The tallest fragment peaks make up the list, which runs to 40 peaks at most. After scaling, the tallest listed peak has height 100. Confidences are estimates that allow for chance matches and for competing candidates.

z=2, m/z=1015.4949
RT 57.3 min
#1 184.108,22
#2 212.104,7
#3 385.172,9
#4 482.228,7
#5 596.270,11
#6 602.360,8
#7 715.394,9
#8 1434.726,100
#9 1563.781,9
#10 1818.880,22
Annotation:
602.36: y6
1434.73: y14
1563.78: y15 +E
1818.88: y18 +PSA
212.10: b2 +NP
596.27: b6
184.11: a2
385.17: internal-PSAE
482.23: internal-PPSAE
Best hit: NPPSAEPGTDYAVEVGTAVR
ID confidence: 0.60
Precursor neutral mass: 2028.975 Da

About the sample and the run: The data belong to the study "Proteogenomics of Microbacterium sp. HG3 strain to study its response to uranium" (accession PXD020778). The sample is from Microbacterium sp. The sample: strain: HG3. The protease used was trypsin. MS/MS acquired on Q Exactive HF.